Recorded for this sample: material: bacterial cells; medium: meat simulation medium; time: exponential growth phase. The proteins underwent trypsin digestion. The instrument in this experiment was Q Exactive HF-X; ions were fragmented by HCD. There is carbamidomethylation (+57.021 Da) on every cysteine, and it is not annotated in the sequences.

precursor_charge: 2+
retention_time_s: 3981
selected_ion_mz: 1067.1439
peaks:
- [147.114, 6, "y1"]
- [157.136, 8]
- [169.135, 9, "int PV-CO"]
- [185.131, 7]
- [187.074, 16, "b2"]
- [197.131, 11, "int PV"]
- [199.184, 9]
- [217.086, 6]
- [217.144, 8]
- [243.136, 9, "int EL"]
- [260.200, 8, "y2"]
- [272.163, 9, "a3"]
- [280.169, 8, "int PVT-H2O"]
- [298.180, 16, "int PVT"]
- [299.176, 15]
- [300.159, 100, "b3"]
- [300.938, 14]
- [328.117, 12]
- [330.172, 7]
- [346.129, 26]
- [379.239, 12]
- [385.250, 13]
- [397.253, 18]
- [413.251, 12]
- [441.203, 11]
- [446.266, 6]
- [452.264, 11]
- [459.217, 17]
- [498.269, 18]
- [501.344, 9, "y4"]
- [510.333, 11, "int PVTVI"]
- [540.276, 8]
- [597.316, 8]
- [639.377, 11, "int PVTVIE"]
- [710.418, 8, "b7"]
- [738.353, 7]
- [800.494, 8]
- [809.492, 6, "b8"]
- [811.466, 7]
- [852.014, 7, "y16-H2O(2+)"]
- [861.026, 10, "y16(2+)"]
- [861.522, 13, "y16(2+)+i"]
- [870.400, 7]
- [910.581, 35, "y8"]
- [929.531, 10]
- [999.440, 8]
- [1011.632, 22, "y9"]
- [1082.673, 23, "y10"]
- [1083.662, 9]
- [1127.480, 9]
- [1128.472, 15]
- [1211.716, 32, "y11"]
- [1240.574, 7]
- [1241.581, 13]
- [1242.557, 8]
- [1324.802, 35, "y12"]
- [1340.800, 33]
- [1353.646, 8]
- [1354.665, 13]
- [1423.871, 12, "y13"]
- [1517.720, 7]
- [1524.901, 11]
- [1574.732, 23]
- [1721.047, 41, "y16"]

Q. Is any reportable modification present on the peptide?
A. The answer is no.

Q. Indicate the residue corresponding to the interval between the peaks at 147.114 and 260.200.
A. Between the peaks lies a gap of 113.086, matching leucine or isoleucine (L/I), for which the residue mass is 113.084.

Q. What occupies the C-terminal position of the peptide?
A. Residue: lysine (K).

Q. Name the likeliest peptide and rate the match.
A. GELIPVTVIEATPNVVLQLK 0.99

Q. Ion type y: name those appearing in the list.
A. y1, y2, y4, y8, y9, y10, y11, y12, y13 and y16.